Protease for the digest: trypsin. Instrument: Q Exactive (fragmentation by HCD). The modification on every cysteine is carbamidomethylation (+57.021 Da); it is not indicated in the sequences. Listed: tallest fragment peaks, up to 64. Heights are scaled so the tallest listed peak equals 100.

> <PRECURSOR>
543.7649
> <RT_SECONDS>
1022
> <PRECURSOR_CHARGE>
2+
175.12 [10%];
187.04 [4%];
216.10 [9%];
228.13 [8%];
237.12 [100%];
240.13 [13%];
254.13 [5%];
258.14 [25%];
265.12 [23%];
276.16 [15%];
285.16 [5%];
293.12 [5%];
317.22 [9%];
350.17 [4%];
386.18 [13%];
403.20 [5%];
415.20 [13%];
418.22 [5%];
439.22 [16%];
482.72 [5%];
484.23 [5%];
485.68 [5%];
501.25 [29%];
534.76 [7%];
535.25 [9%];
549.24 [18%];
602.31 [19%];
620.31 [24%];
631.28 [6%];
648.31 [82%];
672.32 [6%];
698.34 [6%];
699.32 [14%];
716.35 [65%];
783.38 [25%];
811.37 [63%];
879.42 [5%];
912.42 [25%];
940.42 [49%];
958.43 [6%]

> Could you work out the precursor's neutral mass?
With 1.00728 as the proton mass, (m/z − 1.00728) × 2 = 1085.515 Da.

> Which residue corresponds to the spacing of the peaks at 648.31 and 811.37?
The match is tyrosine (Y): gap 163.06, residue mass 163.06.

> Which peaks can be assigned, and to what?
648.31 b5, 811.37 b6, 940.42 b7, 783.38 a6, 258.14 y2-H2O, 912.42 a7, 620.31 a5, 265.12 int YE-CO, 549.24 b4, 439.22 y3, 276.16 y2, 386.18 b3, 535.25 parent-NH3^2+, 534.76 parent-H2O^2+, 631.28 b5-NH3, 293.12 int YE, 254.13 b2-NH3

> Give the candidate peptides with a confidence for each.
#1 NRDYVYEK, probability 0.99